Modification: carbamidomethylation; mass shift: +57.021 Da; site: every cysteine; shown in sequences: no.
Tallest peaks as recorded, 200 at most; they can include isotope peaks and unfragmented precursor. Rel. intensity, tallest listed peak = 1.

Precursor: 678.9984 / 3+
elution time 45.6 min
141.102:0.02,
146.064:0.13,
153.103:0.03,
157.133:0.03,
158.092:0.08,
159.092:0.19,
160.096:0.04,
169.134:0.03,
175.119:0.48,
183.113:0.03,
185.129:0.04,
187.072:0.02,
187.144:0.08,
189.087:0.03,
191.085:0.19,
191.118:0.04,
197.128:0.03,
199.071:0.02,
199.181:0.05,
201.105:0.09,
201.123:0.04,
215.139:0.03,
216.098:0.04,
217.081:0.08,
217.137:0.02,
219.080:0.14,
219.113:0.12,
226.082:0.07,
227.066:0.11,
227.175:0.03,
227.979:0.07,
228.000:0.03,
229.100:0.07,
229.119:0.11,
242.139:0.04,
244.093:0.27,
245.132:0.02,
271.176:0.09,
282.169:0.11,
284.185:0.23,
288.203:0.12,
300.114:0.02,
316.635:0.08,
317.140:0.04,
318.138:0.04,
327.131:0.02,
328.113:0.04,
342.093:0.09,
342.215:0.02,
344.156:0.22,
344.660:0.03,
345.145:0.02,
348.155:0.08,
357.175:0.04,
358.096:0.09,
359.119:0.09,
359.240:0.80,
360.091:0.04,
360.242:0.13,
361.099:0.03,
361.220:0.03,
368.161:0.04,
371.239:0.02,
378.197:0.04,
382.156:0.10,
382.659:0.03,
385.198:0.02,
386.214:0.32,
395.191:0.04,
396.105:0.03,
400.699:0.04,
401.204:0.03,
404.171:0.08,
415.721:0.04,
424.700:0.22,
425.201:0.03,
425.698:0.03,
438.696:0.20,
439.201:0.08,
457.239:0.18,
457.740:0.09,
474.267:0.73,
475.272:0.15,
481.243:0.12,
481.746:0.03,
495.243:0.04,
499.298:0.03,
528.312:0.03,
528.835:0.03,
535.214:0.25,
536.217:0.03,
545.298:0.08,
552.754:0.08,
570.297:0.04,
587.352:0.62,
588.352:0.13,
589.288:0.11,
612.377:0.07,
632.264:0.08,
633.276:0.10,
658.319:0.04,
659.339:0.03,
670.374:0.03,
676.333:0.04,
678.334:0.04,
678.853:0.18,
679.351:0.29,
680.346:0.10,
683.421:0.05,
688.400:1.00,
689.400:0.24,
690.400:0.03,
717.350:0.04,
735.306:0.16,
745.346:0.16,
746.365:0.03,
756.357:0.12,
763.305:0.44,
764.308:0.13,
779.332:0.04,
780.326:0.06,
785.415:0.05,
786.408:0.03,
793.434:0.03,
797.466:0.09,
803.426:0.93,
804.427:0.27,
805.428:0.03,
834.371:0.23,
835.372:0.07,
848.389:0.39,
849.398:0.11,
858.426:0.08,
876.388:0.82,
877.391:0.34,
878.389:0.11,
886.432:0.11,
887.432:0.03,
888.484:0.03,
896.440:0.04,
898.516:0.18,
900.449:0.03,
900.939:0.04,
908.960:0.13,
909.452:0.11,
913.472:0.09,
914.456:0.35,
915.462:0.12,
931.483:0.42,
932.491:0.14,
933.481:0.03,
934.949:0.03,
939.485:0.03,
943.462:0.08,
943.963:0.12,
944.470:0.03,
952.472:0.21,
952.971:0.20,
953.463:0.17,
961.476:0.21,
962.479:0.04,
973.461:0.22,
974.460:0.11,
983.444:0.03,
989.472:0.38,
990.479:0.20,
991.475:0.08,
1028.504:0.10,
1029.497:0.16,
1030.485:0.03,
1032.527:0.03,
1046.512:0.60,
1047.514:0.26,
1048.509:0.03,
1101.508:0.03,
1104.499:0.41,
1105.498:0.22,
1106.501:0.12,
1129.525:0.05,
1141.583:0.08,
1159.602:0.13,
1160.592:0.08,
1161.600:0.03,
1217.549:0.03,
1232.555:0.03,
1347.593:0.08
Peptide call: MSCRPMLLDQDTLDALR
How sure: 0.99
Monoisotopic mass: 2033.9697 Da; Error: +1.8 ppm; Intensity explained: 70%; Bonds covered: 15 of 16; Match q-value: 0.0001; From protein: Adventurous gliding motility protein AgmO (agmO, Q1D9B6); Species: Myxococcus xanthus; Precursor neutral mass: 2033.973 Da
Peak labels: int(AL-28) (157.133) | y1-17 (158.092) | y1 (175.119) | int(AL) (185.129) | int(DA) (187.072) | int(TL-28) (187.144) | int(DT-28) (189.087) | a2 (191.085) | int(TL-18) (197.128) | int(DT-18) (199.071) | int(LL-28) (199.181) | int(PM-28) (201.105) | int(LD-28) (201.123) | int(TL) (215.139) | int(DQ-28) (216.098) | int(DT) (217.081) | int(ML-28) (217.137) | b2 (219.080) | int(LL) (227.175) | int(PM) (229.100) | int(LD) (229.119) | int(DQ) (244.093) | int(ML) (245.132) | y2-17 (271.176) | y2 (288.203) | b5(2+) (316.635) | int(CR) (317.140) | y3-17 (342.215) | int(LDQ) (357.175) | int(DQD) (359.119) | y3 (359.240) | y3 iso1 (360.242) | b3-18 (361.099) | b6(2+) (382.156) | b6(2+) iso1 (382.659) | int(TLDA) (401.204) | int(SCR) (404.171) | b7(2+) (438.696) | b7(2+) iso1 (439.201) | y4-17 (457.239) | y4 (474.267) | y4 iso1 (475.272) | b8(2+) (495.243) | b4 (535.214) | b4 iso1 (536.217) | b9(2+) (552.754) | int(PMLLD) (570.297) | y5 (587.352) | y5 iso1 (588.352) | b5 (632.264) | y6 (688.400) | y6 iso1 (689.400) | y6 iso2 (690.400) | a6 (735.306) | b6 (763.305) | b6 iso1 (764.308) | y7-18 (785.415) | y7 (803.426) | y7 iso1 (804.427) | y7 iso2 (805.428) | a7 (848.389) | a7 iso1 (849.398) | b7 (876.388) | b7 iso1 (877.391) | b7 iso2 (878.389) | y15-17(2+) (900.449) | y15(2+) (908.960) | y8-18 (913.472) | y8-17 (914.456) | y8-17 iso1 (915.462) | y8 (931.483) | y8 iso1 (932.491) | y16-18(2+) (943.462) | y16-17(2+) (943.963) | y16-17(2+) iso1 (944.470) | y16(2+) (952.472) | y16(2+) iso1 (952.971) | a8 (961.476) | a8 iso1 (962.479) | b8 (989.472) | b8 iso1 (990.479) | b8 iso2 (991.475) | y9-18 (1028.504) | y9 (1046.512) | y9 iso1 (1047.514) | y9 iso2 (1048.509) | b9 (1104.499) | b9 iso1 (1105.498) | b9 iso2 (1106.501) | y10-18 (1141.583) | y10 (1159.602) | b10 (1232.555) | b11 (1347.593)
Looks chimeric with: FAELTNALIPGGR (2+, m/z 679.88): b2 (219.113) | b3 (348.155) | y4 (386.214) | y5 (499.298) | b6 (676.333) | y7 (683.421) | y8 (797.466) | y9 (898.516)

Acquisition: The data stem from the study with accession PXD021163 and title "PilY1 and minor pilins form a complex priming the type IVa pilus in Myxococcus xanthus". The sample derives from Myxococcus xanthus DK 1622. Recorded for this sample: strain: DK1622 derivative. The peptides result from digestion with trypsin. For these measurements the instrument was Q Exactive.